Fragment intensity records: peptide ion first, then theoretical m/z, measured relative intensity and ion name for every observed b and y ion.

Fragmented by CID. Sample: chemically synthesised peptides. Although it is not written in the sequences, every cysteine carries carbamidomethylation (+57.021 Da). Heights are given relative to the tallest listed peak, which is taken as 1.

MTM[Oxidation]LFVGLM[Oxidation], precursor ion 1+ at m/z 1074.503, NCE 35
- 336.16 | 0.009 (y3),
- 380.13 | 0.024 (b3),
- 435.23 | 0.159 (y4),
- 493.21 | 0.045 (b4),
- 582.30 | 0.130 (y5),
- 640.28 | 0.186 (b5),
- 695.38 | 0.082 (y6),
- 739.35 | 0.738 (b6),
- 796.37 | 0.210 (b7),
- 842.42 | 0.044 (y7),
- 909.46 | 1.000 (b8),
- 943.46 | 0.009 (y8)

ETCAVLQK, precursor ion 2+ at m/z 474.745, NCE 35
- 147.11 | 0.075 (y1),
- 231.10 | 0.054 (b2),
- 244.17 | 0.048 (y4²⁺),
- 275.17 | 0.141 (y2),
- 359.70 | 0.182 (y6²⁺),
- 388.26 | 1.000 (y3),
- 391.13 | 0.011 (b3),
- 410.22 | 0.016 (y7²⁺),
- 462.17 | 0.022 (b4),
- 487.32 | 0.418 (y4),
- 558.36 | 0.168 (y5),
- 561.23 | 0.036 (b5),
- 674.32 | 0.016 (b6),
- 718.39 | 0.140 (y6),
- 802.38 | 0.032 (b7),
- 819.44 | 0.022 (y7)

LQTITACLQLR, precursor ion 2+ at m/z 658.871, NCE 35
- 242.15 | 0.259 (b2),
- 288.20 | 0.095 (y2),
- 343.20 | 0.176 (b3),
- 345.19 | 0.002 (y5²⁺),
- 416.26 | 0.177 (y3),
- 431.23 | 0.010 (y7²⁺),
- 456.28 | 0.087 (b4),
- 487.78 | 0.005 (y8²⁺),
- 529.35 | 0.356 (y4),
- 538.30 | 0.033 (y9²⁺),
- 557.33 | 0.069 (b5),
- 602.33 | 0.052 (y10²⁺),
- 628.37 | 0.093 (b6),
- 689.38 | 0.343 (y5),
- 760.41 | 0.372 (y6),
- 788.40 | 0.028 (b7),
- 861.46 | 0.986 (y7),
- 901.48 | 0.051 (b8),
- 974.55 | 0.318 (y8),
- 1029.54 | 0.061 (b9),
- 1075.59 | 1.000 (y9),
- 1142.62 | 0.048 (b10),
- 1203.65 | 0.001 (y10)

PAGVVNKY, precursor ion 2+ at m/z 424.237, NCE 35
- 169.10 | 0.298 (b2),
- 182.08 | 0.217 (y1),
- 226.12 | 0.374 (b3),
- 262.15 | 0.005 (y4²⁺),
- 310.18 | 0.101 (y2),
- 325.19 | 0.946 (b4),
- 333.70 | 0.066 (b7²⁺),
- 340.19 | 0.003 (y6²⁺),
- 375.71 | 0.014 (y7²⁺),
- 424.22 | 0.006 (y3),
- 424.26 | 0.006 (b5),
- 523.29 | 0.518 (y4),
- 538.30 | 0.147 (b6),
- 622.36 | 0.068 (y5),
- 666.39 | 0.367 (b7),
- 679.38 | 1.000 (y6),
- 750.41 | 0.344 (y7)

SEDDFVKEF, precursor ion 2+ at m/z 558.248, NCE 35
- 166.09 | 0.179 (y1),
- 217.08 | 0.115 (b2),
- 295.13 | 0.153 (y2),
- 332.11 | 0.114 (b3),
- 335.18 | 0.013 (y5²⁺),
- 411.19 | 0.089 (b7²⁺),
- 423.22 | 0.387 (y3),
- 447.14 | 0.110 (b4),
- 450.21 | 0.160 (y7²⁺),
- 475.71 | 1.000 (b8²⁺),
- 522.29 | 0.243 (y4),
- 594.20 | 0.076 (b5),
- 669.36 | 0.086 (y5),
- 693.27 | 0.292 (b6),
- 784.39 | 0.075 (y6),
- 821.37 | 0.127 (b7),
- 899.41 | 0.253 (y7),
- 950.41 | 0.331 (b8),
- 1028.46 | 0.001 (y8)

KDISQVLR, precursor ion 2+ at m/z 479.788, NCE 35
- 175.12 | 0.065 (y1),
- 222.63 | 0.001 (b4²⁺),
- 244.13 | 0.081 (b2),
- 258.17 | 0.002 (y4²⁺),
- 286.66 | 0.001 (b5²⁺),
- 288.20 | 0.057 (y2),
- 336.19 | 0.001 (b6²⁺),
- 357.21 | 0.080 (b3),
- 358.23 | 0.021 (y6²⁺),
- 387.27 | 0.072 (y3),
- 392.73 | 0.004 (b7²⁺),
- 444.25 | 0.029 (b4),
- 515.33 | 0.095 (y4),
- 572.30 | 0.014 (b5),
- 602.36 | 0.489 (y5),
- 671.37 | 0.032 (b6),
- 715.45 | 0.509 (y6),
- 784.46 | 0.065 (b7),
- 830.47 | 1.000 (y7)

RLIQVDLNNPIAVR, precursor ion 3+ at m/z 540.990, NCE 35
- 173.12 | 0.002 (y3²⁺),
- 175.12 | 0.075 (y1),
- 192.14 | 0.002 (b3²⁺),
- 256.17 | 0.025 (b4²⁺),
- 270.19 | 0.007 (b2),
- 274.19 | 0.081 (y2),
- 278.18 | 0.461 (y5²⁺),
- 305.71 | 0.034 (b5²⁺),
- 335.21 | 0.130 (y6²⁺),
- 345.22 | 0.237 (y3),
- 363.22 | 0.076 (b6²⁺),
- 383.28 | 0.075 (b3),
- 392.23 | 0.102 (y7²⁺),
- 419.76 | 0.201 (b7²⁺),
- 448.77 | 0.119 (y8²⁺),
- 458.31 | 0.115 (y4),
- 476.78 | 0.243 (b8²⁺),
- 506.28 | 0.058 (y9²⁺),
- 511.34 | 0.205 (b4),
- 533.80 | 0.784 (b9²⁺),
- 555.36 | 1.000 (y5),
- 582.33 | 0.069 (b10²⁺),
- 610.40 | 0.135 (b5),
- 619.85 | 0.006 (y11²⁺),
- 638.87 | 0.133 (b11²⁺),
- 669.40 | 0.232 (y6),
- 674.39 | 0.149 (b12²⁺),
- 676.39 | 0.007 (y12²⁺),
- 723.92 | 0.330 (b13²⁺),
- 725.43 | 0.312 (b6),
- 783.45 | 0.203 (y7),
- 838.51 | 0.136 (b7),
- 896.53 | 0.028 (y8),
- 952.56 | 0.072 (b8),
- 1011.56 | 0.037 (y9),
- 1066.60 | 0.096 (b9),
- 1110.63 | 0.003 (y10)

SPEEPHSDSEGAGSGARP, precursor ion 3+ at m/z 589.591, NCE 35
- 185.09 | 0.043 (b2),
- 244.13 | 0.015 (y5²⁺),
- 272.17 | 0.023 (y2),
- 308.16 | 0.004 (y7²⁺),
- 314.13 | 0.068 (b3),
- 336.67 | 0.018 (y8²⁺),
- 339.15 | 0.040 (b6²⁺),
- 343.21 | 0.067 (y3),
- 382.66 | 0.035 (b7²⁺),
- 400.23 | 0.401 (y4),
- 401.20 | 0.086 (y9²⁺),
- 440.18 | 0.140 (b8²⁺),
- 443.18 | 0.162 (b4),
- 444.71 | 0.017 (y10²⁺),
- 483.69 | 0.076 (b9²⁺),
- 487.26 | 0.326 (y5),
- 502.23 | 0.014 (y11²⁺),
- 540.23 | 0.052 (b5),
- 544.28 | 1.000 (y6),
- 548.21 | 0.509 (b10²⁺),
- 576.73 | 0.203 (b11²⁺),
- 612.24 | 0.589 (b12²⁺),
- 614.27 | 0.099 (y13²⁺),
- 615.32 | 0.182 (y7),
- 640.75 | 0.156 (b13²⁺),
- 662.80 | 0.587 (y14²⁺),
- 672.34 | 0.500 (y8),
- 677.29 | 0.064 (b6),
- 684.27 | 0.235 (b14²⁺),
- 712.78 | 0.049 (b15²⁺),
- 727.32 | 0.149 (y15²⁺),
- 748.30 | 0.043 (b16²⁺),
- 764.32 | 0.039 (b7),
- 791.84 | 0.549 (y16²⁺),
- 801.38 | 0.053 (y9),
- 826.35 | 0.427 (b17²⁺),
- 840.37 | 0.022 (y17²⁺),
- 879.35 | 0.060 (b8),
- 888.42 | 0.068 (y10),
- 966.38 | 0.025 (b9),
- 1003.44 | 0.017 (y11),
- 1090.48 | 0.030 (y12),
- 1095.42 | 0.066 (b10),
- 1152.44 | 0.025 (b11),
- 1223.48 | 0.012 (b12),
- 1280.50 | 0.008 (b13)

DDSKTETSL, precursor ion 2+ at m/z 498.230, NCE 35
- 219.13 | 0.436 (y2),
- 231.06 | 0.285 (b2),
- 274.12 | 0.002 (b5²⁺),
- 318.09 | 0.091 (b3),
- 320.18 | 0.179 (y3),
- 338.64 | 0.004 (b6²⁺),
- 383.20 | 0.033 (y7²⁺),
- 389.17 | 0.037 (b7²⁺),
- 432.68 | 0.356 (b8²⁺),
- 440.72 | 0.168 (y8²⁺),
- 446.19 | 0.155 (b4),
- 449.22 | 0.089 (y4),
- 547.24 | 0.098 (b5),
- 550.27 | 0.194 (y5),
- 676.28 | 0.347 (b6),
- 678.37 | 0.232 (y6),
- 765.40 | 0.732 (y7),
- 777.33 | 0.720 (b7),
- 864.36 | 1.000 (b8),
- 880.43 | 0.023 (y8)

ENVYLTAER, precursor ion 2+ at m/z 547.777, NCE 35
- 175.12 | 0.036 (y1),
- 244.09 | 0.076 (b2),
- 304.16 | 0.116 (y2),
- 343.16 | 0.107 (b3),
- 375.20 | 0.392 (y3),
- 426.23 | 0.033 (y7²⁺),
- 476.25 | 1.000 (y4),
- 483.26 | 0.011 (y8²⁺),
- 506.22 | 0.058 (b4),
- 589.33 | 0.593 (y5),
- 619.31 | 0.078 (b5),
- 720.36 | 0.029 (b6),
- 752.39 | 0.627 (y6),
- 791.39 | 0.013 (b7),
- 851.46 | 0.116 (y7),
- 920.44 | 0.013 (b8),
- 965.51 | 0.006 (y8)

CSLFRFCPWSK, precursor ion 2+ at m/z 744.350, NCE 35
- 234.14 | 0.101 (y2),
- 248.07 | 0.019 (b2),
- 332.67 | 0.006 (b5²⁺),
- 339.16 | 0.002 (y5²⁺),
- 361.15 | 0.074 (b3),
- 406.20 | 0.008 (b6²⁺),
- 420.22 | 0.052 (y3),
- 486.21 | 0.044 (b7²⁺),
- 490.74 | 0.015 (y7²⁺),
- 508.22 | 0.016 (b4),
- 517.28 | 0.560 (y4),
- 534.74 | 0.044 (b8²⁺),
- 564.28 | 0.030 (y8²⁺),
- 620.82 | 0.051 (y9²⁺),
- 627.78 | 0.069 (b9²⁺),
- 664.32 | 0.224 (b5),
- 664.33 | 0.224 (y10²⁺),
- 671.30 | 0.185 (b10²⁺),
- 677.31 | 0.098 (y5),
- 811.39 | 0.149 (b6),
- 824.38 | 0.118 (y6),
- 971.42 | 1.000 (b7),
- 980.48 | 0.083 (y7),
- 1068.48 | 0.043 (b8),
- 1127.55 | 0.091 (y8),
- 1240.63 | 0.040 (y9),
- 1254.55 | 0.423 (b9),
- 1327.66 | 0.006 (y10),
- 1341.59 | 0.182 (b10)

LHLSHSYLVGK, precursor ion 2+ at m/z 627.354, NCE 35
- 204.13 | 0.101 (y2),
- 251.15 | 0.524 (b2),
- 290.18 | 0.017 (y5²⁺),
- 303.20 | 0.105 (y3),
- 338.18 | 0.014 (b6²⁺),
- 364.23 | 0.329 (b3),
- 402.22 | 0.025 (y7²⁺),
- 416.29 | 0.099 (y4),
- 419.71 | 0.035 (b7²⁺),
- 451.27 | 0.071 (b4),
- 476.26 | 0.088 (b8²⁺),
- 502.28 | 0.077 (y9²⁺),
- 525.79 | 0.097 (b9²⁺),
- 554.30 | 0.132 (b10²⁺),
- 570.81 | 0.486 (y10²⁺),
- 579.35 | 0.108 (y5),
- 588.33 | 0.149 (b5),
- 666.38 | 0.167 (y6),
- 675.36 | 0.059 (b6),
- 803.44 | 0.268 (y7),
- 838.42 | 0.214 (b7),
- 890.47 | 0.707 (y8),
- 951.50 | 0.188 (b8),
- 1003.56 | 1.000 (y9),
- 1050.57 | 0.394 (b9),
- 1107.59 | 0.104 (b10),
- 1140.62 | 0.003 (y10)

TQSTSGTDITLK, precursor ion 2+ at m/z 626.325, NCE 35
- 230.11 | 0.270 (b2),
- 260.20 | 0.015 (y2),
- 317.15 | 0.056 (b3),
- 361.24 | 0.067 (y3),
- 374.22 | 0.001 (y7²⁺),
- 418.19 | 0.015 (b4),
- 468.26 | 0.003 (y9²⁺),
- 474.33 | 0.044 (y4),
- 505.23 | 0.029 (b5),
- 511.77 | 0.004 (y10²⁺),
- 562.25 | 0.015 (b6),
- 575.80 | 0.016 (y11²⁺),
- 589.36 | 0.041 (y5),
- 663.29 | 0.007 (b7),
- 690.40 | 0.040 (y6),
- 747.42 | 0.207 (y7),
- 778.32 | 0.023 (b8),
- 834.46 | 0.223 (y8),
- 891.41 | 0.028 (b9),
- 935.50 | 0.218 (y9),
- 992.45 | 0.013 (b10),
- 1022.54 | 1.000 (y10),
- 1105.54 | 0.024 (b11),
- 1150.59 | 0.001 (y11)